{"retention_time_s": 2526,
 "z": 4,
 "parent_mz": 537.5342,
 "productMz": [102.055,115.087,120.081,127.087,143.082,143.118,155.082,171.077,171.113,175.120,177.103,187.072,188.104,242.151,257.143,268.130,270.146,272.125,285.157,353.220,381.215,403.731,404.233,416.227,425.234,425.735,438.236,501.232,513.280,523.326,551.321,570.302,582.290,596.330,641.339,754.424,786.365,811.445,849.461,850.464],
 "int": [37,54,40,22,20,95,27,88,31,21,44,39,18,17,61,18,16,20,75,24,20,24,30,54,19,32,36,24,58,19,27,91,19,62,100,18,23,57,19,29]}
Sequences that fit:
- GLP(+15.99)GVSGSVGEP(+15.99)GPLGIAGPP(+15.99)GAR | unlikely, 30%
Neutral mass: 2146.108 Da
Ions assigned:
102.055	immonium E
127.087	internal GP-28
143.082	internal P(+15.99)G-28
143.118	a_2
155.082	internal GP
171.077	internal P(+15.99)G
171.113	b_2
175.120	y_1
187.072	internal GE
242.151	internal GIA
257.143	y_5^2+
268.130	internal P(+15.99)GP
270.146	internal P(+15.99)GV
381.215	internal P(+15.99)GPL
416.227	y_4
438.236	internal P(+15.99)GPLG
501.232	internal P(+15.99)GVSGS
513.280	y_5
551.321	internal P(+15.99)GPLGI
570.302	y_6
596.330	y_13^2+
641.339	y_7
754.424	y_8
811.445	y_9

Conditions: Experimental condition: organism: Panthera leo; material: bone; setting: modern museum specimen; extract: ammonium bicarbonate extraction, trypsin digestion. Digestion enzyme: trypsin. The spectra come from Orbitrap Exploris 480, and fragmentation was by HCD.